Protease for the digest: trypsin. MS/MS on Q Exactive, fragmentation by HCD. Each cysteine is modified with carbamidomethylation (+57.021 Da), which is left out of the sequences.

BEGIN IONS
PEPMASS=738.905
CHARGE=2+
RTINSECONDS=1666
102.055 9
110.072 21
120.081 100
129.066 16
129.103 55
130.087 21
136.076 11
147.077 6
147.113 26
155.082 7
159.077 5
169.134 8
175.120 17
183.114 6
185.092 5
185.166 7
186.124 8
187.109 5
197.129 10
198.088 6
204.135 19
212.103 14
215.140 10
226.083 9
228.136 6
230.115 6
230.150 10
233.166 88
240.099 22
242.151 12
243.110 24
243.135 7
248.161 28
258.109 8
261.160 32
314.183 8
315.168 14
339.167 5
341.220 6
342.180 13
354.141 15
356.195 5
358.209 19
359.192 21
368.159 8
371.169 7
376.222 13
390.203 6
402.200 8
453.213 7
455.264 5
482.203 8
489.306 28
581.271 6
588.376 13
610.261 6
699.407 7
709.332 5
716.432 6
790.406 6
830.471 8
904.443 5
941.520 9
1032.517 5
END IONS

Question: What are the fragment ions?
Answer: 147.113 y1 +K, 204.135 y2 +G, 186.124 b2 +KG, 402.200 b4 +TD, 339.167 b6++ +FQ, 790.406 b7 +L, 904.443 b8 +N, 1032.517 b9 +Q, 129.103 y1-H2O, 130.087 y1-NH3, 187.109 y2-NH3, 314.183 y3-H2O, 315.168 y3-NH3, 356.195 QLN internal, 120.081 imm. F

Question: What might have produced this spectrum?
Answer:
  KGTDFQLNQLQGK (95%)
Probable co-eluting peptide: FLEQQNQVLQTK/2 at m/z 738.40, with 248.161 y2, 261.160 b2, 376.222 y3, 390.203 b3, 489.306 y4, 588.376 y5, 716.432 y6, 830.471 y7